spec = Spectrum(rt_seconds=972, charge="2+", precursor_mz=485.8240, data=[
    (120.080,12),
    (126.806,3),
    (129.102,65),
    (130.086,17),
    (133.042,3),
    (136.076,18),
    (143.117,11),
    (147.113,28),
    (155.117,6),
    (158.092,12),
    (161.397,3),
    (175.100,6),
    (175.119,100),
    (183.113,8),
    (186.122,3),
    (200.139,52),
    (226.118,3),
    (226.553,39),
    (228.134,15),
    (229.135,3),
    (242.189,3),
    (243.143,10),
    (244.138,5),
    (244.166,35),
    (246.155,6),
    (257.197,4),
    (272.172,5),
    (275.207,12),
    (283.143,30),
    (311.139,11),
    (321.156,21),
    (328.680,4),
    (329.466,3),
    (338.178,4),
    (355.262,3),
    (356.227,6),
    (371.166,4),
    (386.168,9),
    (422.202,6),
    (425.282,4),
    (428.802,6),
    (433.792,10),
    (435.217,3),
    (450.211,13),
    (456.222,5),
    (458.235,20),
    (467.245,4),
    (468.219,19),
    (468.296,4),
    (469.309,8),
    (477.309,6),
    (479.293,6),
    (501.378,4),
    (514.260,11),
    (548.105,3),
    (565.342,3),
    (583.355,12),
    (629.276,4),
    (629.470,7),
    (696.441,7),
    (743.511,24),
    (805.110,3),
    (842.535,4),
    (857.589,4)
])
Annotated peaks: 147.11 y1 +K, 275.21 y2 +K, 501.38 y4 +LI, 629.47 y5 +K, 743.51 y6 +N, 428.80 y7^2 +I, 228.13 b2 +NI, 583.36 b5 +NKL, 696.44 b6 +I, 129.10 y1-18, 130.09 y1-17, 257.20 y2-18, 565.34 b5-18, 200.14 a2, 477.31 prec-17^2, 356.23 int(INK), 469.31 int(INKL), 229.14 b2 iso1
Hits:
1) NINKLIKK 0.99
Elemental formula: C44H83N13O11; Monoisotopic mass: 969.6335 Da; Mass error: -0.1 ppm; Bonds covered: 7 of 7; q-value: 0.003; Source protein: Cysteine synthase (Ferpe_1992, H9UEU7); Taxon: Fervidobacterium pennivorans; Neutral mass: 969.633 Da

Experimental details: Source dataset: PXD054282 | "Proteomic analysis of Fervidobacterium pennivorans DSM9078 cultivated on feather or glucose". Species: Fervidobacterium pennivorans DSM 9078. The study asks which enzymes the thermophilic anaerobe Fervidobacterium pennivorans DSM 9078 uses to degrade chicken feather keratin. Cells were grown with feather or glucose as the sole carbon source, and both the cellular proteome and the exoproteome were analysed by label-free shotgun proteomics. Recorded for this sample: strain: DSM 9078; genome: CP003260. Protein cleavage by trypsin. The peptides were measured on Orbitrap Exploris 480.